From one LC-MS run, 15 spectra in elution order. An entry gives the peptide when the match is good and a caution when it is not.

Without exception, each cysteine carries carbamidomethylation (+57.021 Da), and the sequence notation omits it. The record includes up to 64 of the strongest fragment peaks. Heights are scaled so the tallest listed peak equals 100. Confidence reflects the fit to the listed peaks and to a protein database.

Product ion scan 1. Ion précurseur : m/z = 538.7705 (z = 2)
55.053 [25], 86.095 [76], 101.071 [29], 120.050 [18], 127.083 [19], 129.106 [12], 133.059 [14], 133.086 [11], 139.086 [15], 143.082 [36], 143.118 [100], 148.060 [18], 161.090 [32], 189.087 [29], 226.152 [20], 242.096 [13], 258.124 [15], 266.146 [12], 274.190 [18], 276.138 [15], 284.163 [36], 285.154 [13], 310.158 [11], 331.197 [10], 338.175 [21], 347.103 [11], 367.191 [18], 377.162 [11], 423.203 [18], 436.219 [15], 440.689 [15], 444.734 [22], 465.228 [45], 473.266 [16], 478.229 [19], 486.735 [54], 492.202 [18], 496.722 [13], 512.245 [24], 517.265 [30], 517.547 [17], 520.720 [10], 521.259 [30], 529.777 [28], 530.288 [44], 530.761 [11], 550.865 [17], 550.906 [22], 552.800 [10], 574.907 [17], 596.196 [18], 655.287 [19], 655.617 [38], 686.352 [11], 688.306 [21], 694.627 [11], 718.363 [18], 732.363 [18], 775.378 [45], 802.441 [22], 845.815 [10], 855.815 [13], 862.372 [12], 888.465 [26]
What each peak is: none made
Ranked matches: unassigned

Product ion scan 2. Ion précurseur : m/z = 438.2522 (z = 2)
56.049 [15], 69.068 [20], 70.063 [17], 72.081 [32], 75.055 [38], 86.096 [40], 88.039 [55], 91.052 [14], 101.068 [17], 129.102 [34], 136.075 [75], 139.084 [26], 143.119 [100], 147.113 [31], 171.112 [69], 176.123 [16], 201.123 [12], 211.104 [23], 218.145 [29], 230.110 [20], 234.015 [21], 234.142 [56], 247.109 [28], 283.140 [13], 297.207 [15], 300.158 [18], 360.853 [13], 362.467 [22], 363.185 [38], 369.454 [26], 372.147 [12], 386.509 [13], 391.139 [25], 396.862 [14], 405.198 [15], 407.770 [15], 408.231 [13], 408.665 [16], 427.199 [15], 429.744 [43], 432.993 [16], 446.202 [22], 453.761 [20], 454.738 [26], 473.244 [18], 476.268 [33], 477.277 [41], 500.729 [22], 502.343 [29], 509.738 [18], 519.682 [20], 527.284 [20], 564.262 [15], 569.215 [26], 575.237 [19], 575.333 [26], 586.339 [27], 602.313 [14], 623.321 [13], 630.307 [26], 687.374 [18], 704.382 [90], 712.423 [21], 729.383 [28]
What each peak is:
  147.113 y1 +K
  234.142 y2 +S
  363.185 y3 +E
  476.268 y4 +I
  575.333 y5 +V
  704.382 y6 +E
  171.112 b2 +GI
  300.158 b3 +E
  129.102 y1-H2O
  143.119 a2
  72.081 V immonium
  86.096 L/I immonium
Ranked matches:
  GIEVIESK at M+1 (99%)
Modifications: none
Cleavages seen: 6 of 7
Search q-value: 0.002
Taxon: Haloferax mediterranei

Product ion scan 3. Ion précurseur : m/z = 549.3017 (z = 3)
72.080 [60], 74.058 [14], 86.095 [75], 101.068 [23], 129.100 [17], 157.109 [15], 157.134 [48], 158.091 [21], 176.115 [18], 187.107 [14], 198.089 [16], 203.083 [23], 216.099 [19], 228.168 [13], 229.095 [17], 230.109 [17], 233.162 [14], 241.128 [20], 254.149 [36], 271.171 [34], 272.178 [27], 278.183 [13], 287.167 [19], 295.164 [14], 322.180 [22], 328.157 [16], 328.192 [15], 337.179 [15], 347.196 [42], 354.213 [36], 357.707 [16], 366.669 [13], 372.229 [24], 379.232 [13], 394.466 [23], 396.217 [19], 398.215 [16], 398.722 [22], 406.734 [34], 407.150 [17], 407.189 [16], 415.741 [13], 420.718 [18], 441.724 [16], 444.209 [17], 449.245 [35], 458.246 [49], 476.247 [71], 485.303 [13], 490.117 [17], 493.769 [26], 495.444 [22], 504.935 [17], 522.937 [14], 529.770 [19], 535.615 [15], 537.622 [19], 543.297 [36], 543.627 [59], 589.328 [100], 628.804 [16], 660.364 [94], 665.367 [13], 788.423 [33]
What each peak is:
  476.247 y4
  589.328 y5 +I
  295.164 y5++
  660.364 y6 +A
  788.423 y8 +GA
  372.229 b3 +VK[+43.0058]T
  485.303 b4 +I
  458.246 b9++
  493.769 b10++ +A
  157.109 y1-H2O
  158.091 y1-NH3
  322.180 y6-NH3++
  254.149 b2-NH3
  354.213 b3-H2O
  449.245 b9-H2O++
  543.297 prec-H2O+++
  543.627 prec-NH3+++
  216.099 int SQ
  72.080 V immonium
  86.095 L/I immonium
Ranked matches:
  VK[+43.0058]TISQGTGAAIETAR (25%)
  [+43.0058]-VKTISQGTGAAIETAR (10%)
The doubt is over which residue is modified.

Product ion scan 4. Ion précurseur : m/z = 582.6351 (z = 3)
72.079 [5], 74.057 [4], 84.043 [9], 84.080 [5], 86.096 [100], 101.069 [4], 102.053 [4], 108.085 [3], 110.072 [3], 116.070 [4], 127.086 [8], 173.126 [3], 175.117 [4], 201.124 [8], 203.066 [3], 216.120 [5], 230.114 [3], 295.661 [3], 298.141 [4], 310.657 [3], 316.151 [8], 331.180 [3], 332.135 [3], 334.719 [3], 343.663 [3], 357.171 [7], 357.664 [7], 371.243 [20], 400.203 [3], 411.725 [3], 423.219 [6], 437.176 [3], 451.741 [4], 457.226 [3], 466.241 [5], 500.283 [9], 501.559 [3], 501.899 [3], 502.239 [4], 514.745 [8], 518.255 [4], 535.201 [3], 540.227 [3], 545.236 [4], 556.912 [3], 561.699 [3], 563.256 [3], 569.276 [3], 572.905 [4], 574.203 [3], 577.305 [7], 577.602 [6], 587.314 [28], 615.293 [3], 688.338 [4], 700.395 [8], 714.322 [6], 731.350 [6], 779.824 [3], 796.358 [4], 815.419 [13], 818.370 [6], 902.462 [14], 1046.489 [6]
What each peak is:
  175.117 y1 +R
  371.243 y3 +PV
  500.283 y4 +E
  587.314 y5 +S
  700.395 y6 +L
  815.419 y7 +D
  902.462 y8 +S
  451.741 y8++
  502.239 b4
  731.350 b6 +TQ
  466.241 b8++ +LS
  1046.489 b9 +D
  688.338 b12++ +LSE
  714.322 b6-NH3
  357.171 b6-H2O++
  357.664 b6-NH3++
  457.226 b8-H2O++
  514.745 b9-H2O++
  615.293 b11-NH3++
  201.124 int LS
  203.066 int SD
  230.114 int TQ
  298.141 int LSD-H2O
  316.151 int LSD
  72.079 V immonium
  86.096 L/I immonium
Ranked matches:
  LGCK[+43.0058]TQLSDLSEPVR (55%)
  [+43.0058]-LGCKTQLSDLSEPVR (35%)
The doubt is over which residue is modified.
Taxon: Haloferax mediterranei

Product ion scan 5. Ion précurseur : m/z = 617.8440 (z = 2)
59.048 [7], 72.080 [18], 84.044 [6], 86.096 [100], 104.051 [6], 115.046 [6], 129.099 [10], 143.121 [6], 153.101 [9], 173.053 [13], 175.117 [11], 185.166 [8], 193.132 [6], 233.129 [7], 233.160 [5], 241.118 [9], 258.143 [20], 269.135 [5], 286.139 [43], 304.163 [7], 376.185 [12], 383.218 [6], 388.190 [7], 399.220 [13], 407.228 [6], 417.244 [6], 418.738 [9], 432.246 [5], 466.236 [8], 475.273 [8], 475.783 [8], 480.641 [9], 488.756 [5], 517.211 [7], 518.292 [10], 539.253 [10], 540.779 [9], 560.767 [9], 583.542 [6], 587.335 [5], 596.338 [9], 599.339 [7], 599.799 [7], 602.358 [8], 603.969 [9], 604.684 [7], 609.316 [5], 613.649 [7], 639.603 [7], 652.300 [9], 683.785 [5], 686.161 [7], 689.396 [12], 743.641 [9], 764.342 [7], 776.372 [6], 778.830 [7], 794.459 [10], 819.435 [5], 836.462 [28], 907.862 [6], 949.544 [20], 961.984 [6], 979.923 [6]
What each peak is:
  175.117 y1 +R
  304.163 y2 +E
  417.244 y3 +I
  518.292 y4 +T
  689.396 y5 +K[+43.0058]
  836.462 y6 +F
  418.738 y6++
  949.544 y7 +L
  475.273 y7++
  173.053 b2 +DG
  286.139 b3 +I
  399.220 b4 +L
  819.435 y6-NH3
  258.143 a3
  84.044 E-H2O immonium
  86.096 L/I immonium
Ranked matches:
  DGILFK[+43.0058]TIER (90%)
Modifications: carbamylation on K6
Mass error: +1.4 ppm
Cleavages seen: 8 of 9
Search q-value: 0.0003
Taxon: Haloferax mediterranei

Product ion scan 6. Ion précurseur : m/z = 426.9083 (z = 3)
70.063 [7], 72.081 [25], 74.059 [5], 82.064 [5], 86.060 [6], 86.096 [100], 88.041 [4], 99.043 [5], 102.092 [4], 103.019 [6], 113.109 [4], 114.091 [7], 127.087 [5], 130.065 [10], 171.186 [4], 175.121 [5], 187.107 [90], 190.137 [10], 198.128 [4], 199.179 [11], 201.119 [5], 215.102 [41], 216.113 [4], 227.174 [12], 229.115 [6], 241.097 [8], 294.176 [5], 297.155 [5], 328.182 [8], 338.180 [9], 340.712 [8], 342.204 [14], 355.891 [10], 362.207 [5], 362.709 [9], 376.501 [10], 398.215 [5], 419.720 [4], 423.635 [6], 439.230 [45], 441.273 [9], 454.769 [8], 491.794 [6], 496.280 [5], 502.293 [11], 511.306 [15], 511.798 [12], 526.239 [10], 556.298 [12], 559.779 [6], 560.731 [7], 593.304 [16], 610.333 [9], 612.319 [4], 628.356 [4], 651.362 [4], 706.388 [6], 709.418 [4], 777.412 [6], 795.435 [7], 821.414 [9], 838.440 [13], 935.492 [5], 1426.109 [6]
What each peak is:
  175.121 y1 +R
  338.180 y2 +Y
  439.230 y3 +T
  610.333 y4 +K[+43.0058]
  362.207 y5++ +L
  838.440 y6 +D
  419.720 y6++
  215.102 b2 +DV
  328.182 b3 +I
  441.273 b4 +L
  556.298 b5 +D
  593.304 y4-NH3
  297.155 y4-NH3++
  706.388 y5-NH3
  821.414 y6-NH3
  651.362 b6-H2O
  88.041 a1
  187.107 a2
  199.179 int IL-CO
  227.174 int IL
  342.204 int ILD
  72.081 V immonium
  74.059 T immonium
  86.096 L/I immonium
Ranked matches:
  DVILDLK[+43.0058]TYR (90%)
Modifications: carbamylation on K7
Mass error: +4.0 ppm
Cleavages seen: 8 of 9
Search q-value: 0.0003
Taxon: Haloferax mediterranei

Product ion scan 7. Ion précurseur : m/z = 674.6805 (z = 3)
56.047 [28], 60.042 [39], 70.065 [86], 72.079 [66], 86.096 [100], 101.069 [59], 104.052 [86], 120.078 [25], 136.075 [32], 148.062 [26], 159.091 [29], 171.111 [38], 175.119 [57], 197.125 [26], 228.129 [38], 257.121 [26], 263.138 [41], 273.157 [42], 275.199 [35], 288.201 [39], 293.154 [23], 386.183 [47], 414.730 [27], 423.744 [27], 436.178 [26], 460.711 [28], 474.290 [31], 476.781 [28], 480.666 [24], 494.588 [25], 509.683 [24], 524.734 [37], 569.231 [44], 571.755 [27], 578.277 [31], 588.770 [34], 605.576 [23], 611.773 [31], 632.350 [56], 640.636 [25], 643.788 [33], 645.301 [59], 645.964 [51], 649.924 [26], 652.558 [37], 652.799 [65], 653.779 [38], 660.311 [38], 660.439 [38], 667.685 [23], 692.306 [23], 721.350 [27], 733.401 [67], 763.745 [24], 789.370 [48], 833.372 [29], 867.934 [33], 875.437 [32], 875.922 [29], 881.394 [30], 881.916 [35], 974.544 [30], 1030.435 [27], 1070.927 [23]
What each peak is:
  175.119 y1 +R
  288.201 y2 +L
  474.290 y3 +W
  632.350 y5 +SA
  733.401 y6 +T
  423.744 y7++ +L
  974.544 y8 +Q
  875.437 y16++
  273.157 b2 +K[+43.0058]T
  789.370 b8
  460.711 b9++ +M
  524.734 b10++ +Q
  588.770 b11++ +Q
  645.301 b12++ +L
  386.183 b8-H2O++
  70.065 P immonium
  86.096 L/I immonium
  104.052 M immonium
  159.091 W immonium
Ranked matches:
  K[+43.0058]TPSSSTGMQQLTSAWLR (65%)
  [+43.0058]-KTPSSSTGMQQLTSAWLR (20%)
The doubt is over which residue is modified.
Taxon: Haloferax mediterranei

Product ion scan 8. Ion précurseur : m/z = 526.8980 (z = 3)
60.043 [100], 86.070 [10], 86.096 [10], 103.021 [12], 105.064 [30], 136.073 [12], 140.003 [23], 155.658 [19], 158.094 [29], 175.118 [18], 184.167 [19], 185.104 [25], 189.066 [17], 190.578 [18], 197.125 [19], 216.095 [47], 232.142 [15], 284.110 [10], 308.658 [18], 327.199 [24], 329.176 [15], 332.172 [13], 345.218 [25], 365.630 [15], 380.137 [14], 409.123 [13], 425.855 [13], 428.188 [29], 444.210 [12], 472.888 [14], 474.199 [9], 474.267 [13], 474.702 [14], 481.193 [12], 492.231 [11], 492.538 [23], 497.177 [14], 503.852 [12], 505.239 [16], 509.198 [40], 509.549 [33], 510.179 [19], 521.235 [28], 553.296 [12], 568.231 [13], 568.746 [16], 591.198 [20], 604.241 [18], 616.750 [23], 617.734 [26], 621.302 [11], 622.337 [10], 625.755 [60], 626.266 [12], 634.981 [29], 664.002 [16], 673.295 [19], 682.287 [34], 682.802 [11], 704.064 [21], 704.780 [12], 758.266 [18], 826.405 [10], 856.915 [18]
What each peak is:
  175.118 y1 +R
  232.142 y2 +G
  345.218 y3 +L
  474.267 y4 +E
  568.231 y9++
  625.755 y10++ +D
  682.287 y11++ +I
  216.095 b2 +SQ
  329.176 b3 +I
  444.210 b4 +D
  758.266 b6 +E[+37.9469]F
  158.094 y1-NH3
  616.750 y10-H2O++
  673.295 y11-H2O++
  86.096 L/I immonium
Ranked matches:
  SQIDEFFAEELGR and a calcium ion in place of two protons (+37.947 Da), position not fixed by the fragments (90%)
Taxon: Haloferax mediterranei

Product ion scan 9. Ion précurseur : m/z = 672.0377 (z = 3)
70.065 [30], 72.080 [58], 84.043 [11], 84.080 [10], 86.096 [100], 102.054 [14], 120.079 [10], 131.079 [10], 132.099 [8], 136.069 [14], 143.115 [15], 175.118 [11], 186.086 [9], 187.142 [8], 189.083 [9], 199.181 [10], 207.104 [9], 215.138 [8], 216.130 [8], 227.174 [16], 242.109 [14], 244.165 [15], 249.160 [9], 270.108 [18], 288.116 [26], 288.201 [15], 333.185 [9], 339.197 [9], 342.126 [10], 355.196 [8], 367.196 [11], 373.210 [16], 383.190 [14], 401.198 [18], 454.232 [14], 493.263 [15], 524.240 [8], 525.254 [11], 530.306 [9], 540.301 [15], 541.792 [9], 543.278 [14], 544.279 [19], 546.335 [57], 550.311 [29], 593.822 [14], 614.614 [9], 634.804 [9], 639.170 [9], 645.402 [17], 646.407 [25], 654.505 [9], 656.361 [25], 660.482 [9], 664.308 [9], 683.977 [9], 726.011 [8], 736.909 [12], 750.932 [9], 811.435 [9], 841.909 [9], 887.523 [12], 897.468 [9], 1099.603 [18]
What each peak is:
  175.118 y1 +R
  288.201 y2 +I
  546.335 y4 +SK[+43.0058]
  645.402 y5 +V
  887.523 y7 +EL
  1099.603 y9 +PD
  550.311 y9++
  593.822 y10++ +S
  288.116 b3 +ASE
  401.198 b4 +I
  543.278 b6 +AA
  656.361 b7 +L
  493.263 y8-NH3++
  541.792 y9-NH3++
  270.108 b3-H2O
  383.190 b4-H2O
  454.232 b5-H2O
  897.468 b10-H2O
  131.079 a2
  342.126 int PDE
  70.065 P immonium
  72.080 V immonium
  84.043 E-H2O immonium
  86.096 L/I immonium
  102.054 E immonium
Ranked matches:
  ASEIAALATSPDELVSK[+43.0058]IR (90%)
Modifications: carbamylation on K17
Mass error: +8.5 ppm
Cleavages seen: 11 of 18
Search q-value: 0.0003
Taxon: Haloferax mediterranei

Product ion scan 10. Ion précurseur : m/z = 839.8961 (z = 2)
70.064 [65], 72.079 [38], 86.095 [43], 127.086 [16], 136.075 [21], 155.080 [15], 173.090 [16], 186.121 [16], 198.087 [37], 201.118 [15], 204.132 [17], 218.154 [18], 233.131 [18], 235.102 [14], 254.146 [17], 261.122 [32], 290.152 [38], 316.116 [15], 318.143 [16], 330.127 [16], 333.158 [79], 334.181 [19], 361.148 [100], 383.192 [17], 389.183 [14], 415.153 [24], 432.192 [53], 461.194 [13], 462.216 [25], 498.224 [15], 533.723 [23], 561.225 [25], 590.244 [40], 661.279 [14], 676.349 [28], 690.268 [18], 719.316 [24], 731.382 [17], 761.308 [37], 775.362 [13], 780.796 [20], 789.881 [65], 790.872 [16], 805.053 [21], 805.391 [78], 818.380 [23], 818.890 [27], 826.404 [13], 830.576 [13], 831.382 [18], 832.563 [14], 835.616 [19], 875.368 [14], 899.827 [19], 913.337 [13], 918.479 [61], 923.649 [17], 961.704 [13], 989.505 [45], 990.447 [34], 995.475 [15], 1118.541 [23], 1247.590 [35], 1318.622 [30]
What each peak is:
  462.216 y4
  676.349 y6 +TL
  805.391 y7 +E
  918.479 y8 +I
  989.505 y9 +A
  1118.541 y10 +E
  1247.590 y11 +E
  1318.622 y12 +A
  789.881 y14++ +PY
  198.087 b2 +[+43.0058]-GP
  361.148 b3 +Y
  432.192 b4 +A
  561.225 b5 +E
  690.268 b6 +E
  761.308 b7 +A
  201.118 y2-NH3
  333.158 a3
  831.382 prec-NH3++
  261.122 int PY
  330.127 int AEE
  590.244 int PYAEE
  661.279 int PYAEEA
  70.064 P immonium
  86.095 L/I immonium
  136.075 Y immonium
Ranked matches:
  [+43.0058]-GPYAEEAIETLEDAK (90%)
Modifications: carbamylation on the N-terminus
Mass error: +2.6 ppm
Cleavages seen: 10 of 14
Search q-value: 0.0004
Taxon: Haloferax mediterranei

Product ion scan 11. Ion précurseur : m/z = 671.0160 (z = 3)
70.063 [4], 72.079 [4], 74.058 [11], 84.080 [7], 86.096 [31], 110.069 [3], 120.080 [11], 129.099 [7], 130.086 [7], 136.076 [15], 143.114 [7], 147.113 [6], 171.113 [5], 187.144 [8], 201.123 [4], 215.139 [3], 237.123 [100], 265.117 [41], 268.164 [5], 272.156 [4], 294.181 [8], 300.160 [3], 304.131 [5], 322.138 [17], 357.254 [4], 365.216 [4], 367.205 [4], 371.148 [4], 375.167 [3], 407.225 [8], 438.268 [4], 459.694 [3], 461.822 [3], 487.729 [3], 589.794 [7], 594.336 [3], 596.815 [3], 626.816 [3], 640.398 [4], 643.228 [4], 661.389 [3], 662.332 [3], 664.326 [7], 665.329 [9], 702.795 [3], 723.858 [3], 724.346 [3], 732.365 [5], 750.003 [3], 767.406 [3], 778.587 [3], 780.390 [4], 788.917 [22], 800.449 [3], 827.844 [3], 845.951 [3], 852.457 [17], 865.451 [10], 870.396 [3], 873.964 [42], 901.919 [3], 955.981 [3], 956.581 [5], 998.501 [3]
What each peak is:
  147.113 y1 +K
  294.181 y2 +F
  365.216 y3 +A
  870.396 y7
  732.365 y12++
  788.917 y13++ +L
  873.964 y15++ +GI
  265.117 b2 +TY
  322.138 b3 +G
  130.086 y1-NH3
  723.858 y12-NH3++
  780.390 y13-NH3++
  865.451 y15-NH3++
  304.131 b3-H2O
  237.123 a2
  665.329 prec-NH3+++
  171.113 int GI
  187.144 int LT-CO
  215.139 int LT
  84.080 K-NH3 immonium
  86.096 L/I immonium
  110.069 H immonium
  120.080 F immonium
  136.076 Y immonium
Ranked matches:
  TYGILTAIHK[+43.0058]FNDEAFK (50%)

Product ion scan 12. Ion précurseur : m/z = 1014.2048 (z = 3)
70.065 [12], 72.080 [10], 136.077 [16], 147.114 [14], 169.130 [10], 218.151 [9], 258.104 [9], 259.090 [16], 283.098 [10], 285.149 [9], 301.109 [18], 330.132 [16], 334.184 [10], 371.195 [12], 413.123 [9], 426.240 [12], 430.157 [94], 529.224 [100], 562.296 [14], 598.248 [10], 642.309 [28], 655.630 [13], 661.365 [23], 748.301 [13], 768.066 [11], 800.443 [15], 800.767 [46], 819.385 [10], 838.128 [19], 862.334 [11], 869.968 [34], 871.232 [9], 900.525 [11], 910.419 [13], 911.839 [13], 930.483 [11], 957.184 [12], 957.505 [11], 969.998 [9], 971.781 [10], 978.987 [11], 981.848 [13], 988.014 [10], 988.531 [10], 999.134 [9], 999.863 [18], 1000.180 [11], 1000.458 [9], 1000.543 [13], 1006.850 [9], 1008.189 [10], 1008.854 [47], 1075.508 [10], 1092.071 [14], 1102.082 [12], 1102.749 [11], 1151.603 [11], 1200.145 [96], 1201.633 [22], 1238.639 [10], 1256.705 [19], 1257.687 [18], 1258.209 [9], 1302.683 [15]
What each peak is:
  147.114 y1 +K
  218.151 y2 +A
  869.968 y16++
  988.014 y18++ +HV
  1102.082 y20++ +DI
  1151.603 y21++ +V
  1200.145 y22++ +P
  1256.705 y23++ +I
  957.184 y26+++ +EEV
  301.109 b3 +[+43.0058]-GAE
  430.157 b4 +E
  529.224 b5 +V
  642.309 b6 +I
  1302.683 b12
  283.098 b3-H2O
  1008.189 prec-H2O+++
  259.090 int EE
  330.132 int AEE
  334.184 int HVP
  562.296 int PVDIH
  661.365 int PVDIHV
  70.065 P immonium
  72.080 V immonium
  136.077 Y immonium
Ranked matches:
  [+43.0058]-GAEEVIPVDIHVPGCPPRPEALIYGIAK (40%)

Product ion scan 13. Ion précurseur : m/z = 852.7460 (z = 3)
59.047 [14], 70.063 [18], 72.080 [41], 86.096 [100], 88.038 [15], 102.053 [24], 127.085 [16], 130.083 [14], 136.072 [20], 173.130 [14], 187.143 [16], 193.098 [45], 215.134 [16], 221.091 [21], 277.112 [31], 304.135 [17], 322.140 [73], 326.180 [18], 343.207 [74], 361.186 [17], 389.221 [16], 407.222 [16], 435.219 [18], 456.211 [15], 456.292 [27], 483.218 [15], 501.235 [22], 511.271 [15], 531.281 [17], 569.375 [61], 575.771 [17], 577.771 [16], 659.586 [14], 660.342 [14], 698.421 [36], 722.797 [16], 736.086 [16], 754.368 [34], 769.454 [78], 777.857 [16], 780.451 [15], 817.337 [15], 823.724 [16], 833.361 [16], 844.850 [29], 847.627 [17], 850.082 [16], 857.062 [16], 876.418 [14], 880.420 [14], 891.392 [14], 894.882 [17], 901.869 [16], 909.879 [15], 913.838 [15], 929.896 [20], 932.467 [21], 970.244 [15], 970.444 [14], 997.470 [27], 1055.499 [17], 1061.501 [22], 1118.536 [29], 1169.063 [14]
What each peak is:
  343.207 y3 +PAR
  456.292 y4 +L
  569.375 y5 +L
  698.421 y6 +E
  769.454 y7 +A
  754.368 y13++
  932.467 y16++ +LQD
  1061.501 y18++ +EE
  221.091 b2 +GY
  322.140 b3 +T
  435.219 b4 +L
  326.180 y3-NH3
  304.135 b3-H2O
  193.098 a2
  70.063 P immonium
  72.080 V immonium
  86.096 L/I immonium
  88.038 D immonium
  102.053 E immonium
Ranked matches:
  GYTLEELQDMELDEVAELLPAR with a sodium ion in place of a proton (+21.982 Da); the site is not settled (40%)

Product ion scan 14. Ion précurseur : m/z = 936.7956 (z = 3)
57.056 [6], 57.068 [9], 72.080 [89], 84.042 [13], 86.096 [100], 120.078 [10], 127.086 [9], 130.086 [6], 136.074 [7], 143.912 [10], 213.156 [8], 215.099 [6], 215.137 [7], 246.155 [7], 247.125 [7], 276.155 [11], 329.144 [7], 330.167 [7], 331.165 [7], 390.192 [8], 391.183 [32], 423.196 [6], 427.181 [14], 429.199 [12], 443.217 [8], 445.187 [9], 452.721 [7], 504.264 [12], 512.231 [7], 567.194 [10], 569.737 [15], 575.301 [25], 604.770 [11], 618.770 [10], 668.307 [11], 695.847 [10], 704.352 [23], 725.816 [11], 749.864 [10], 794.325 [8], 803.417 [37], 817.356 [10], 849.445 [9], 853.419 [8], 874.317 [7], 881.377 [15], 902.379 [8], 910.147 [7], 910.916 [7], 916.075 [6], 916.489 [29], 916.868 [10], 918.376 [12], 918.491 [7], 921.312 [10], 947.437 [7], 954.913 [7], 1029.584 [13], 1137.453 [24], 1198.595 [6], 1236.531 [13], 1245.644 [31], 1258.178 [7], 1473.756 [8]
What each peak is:
  276.155 y2 +EK
  391.183 y3 +D
  504.264 y4 +L
  575.301 y5 +A
  704.352 y6 +E
  803.417 y7 +V
  916.489 y8 +I
  1029.584 y9 +L
  1245.644 y11 +SE
  1473.756 y13 +DI
  794.325 b7
  1137.453 b10 +DLD
  1236.531 b11 +V
  618.770 b11++
  668.307 b12++ +V
  725.816 b13++ +D
  130.086 y1-NH3
  817.356 b15-NH3++
  881.377 b16-H2O++
  330.167 int ISE
  429.199 int DVVD
  72.080 V immonium
  86.096 L/I immonium
  136.074 Y immonium
Ranked matches:
  K[+43.0058]TGGYEDDLDVVDISELIVEALDEK (70%)
  [+43.0058]-KTGGYEDDLDVVDISELIVEALDEK (10%)
The doubt is over which residue is modified.
Taxon: Haloferax mediterranei

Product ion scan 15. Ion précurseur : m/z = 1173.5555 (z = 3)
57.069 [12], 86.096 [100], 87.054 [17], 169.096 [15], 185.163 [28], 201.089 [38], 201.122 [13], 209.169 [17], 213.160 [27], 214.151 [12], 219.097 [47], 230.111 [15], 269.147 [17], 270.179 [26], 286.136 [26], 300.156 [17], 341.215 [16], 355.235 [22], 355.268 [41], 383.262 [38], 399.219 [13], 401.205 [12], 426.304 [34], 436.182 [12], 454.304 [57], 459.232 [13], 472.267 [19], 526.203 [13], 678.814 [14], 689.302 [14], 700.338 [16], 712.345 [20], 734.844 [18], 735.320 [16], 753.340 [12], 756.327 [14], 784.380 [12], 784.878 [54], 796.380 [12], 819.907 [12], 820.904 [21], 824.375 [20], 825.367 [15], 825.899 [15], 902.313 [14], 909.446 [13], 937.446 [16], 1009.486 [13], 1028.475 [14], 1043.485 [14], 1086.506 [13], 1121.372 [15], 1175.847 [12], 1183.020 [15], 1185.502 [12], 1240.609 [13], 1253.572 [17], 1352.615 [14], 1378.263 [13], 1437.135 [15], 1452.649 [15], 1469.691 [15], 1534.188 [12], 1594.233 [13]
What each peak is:
  219.097 y2 +EA
  526.203 y5 +D[+21.9819]GI
  753.340 y7 +NL
  824.375 y8 +A
  937.446 y9 +L
  213.160 b2 +LV
  270.179 b3 +G
  383.262 b4 +I
  454.304 b5 +A
  1240.609 b12
  201.089 y2-H2O
  735.320 y7-H2O
  185.163 a2
  355.268 a4
  426.304 a5
  300.156 int ADI
  341.215 int VGIA
  399.219 int ADIV
  436.182 int ANLD[+21.9819]
  86.096 L/I immonium
  87.054 N immonium
Ranked matches:
  LVGIAPDNEEMADIVAETGELVDEALANLDGIEA + a sodium ion in place of a proton (+21.982 Da) (site open) (40%)

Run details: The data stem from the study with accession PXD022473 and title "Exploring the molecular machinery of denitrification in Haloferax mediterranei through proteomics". Species: Haloferax mediterranei ATCC 33500. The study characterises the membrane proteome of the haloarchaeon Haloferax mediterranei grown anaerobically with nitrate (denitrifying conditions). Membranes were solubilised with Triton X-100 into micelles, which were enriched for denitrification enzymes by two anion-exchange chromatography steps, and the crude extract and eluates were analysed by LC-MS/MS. Sample conditions: strain: R-4 (ATCC 33500); material: membrane fraction (detergent micelles); genotype: wild type; treatment: anaerobic with 50 mM nitrate (denitrifying); time: 6 days anaerobic incubation; medium: 20% salt water with 0.5% yeast extract; extract: Triton X-100 solubilised membrane proteins; method: reversed-phase peptide LC, positive ESI QTOF, Auto MS/MS. The sample was digested using trypsin. Fragmented using CID.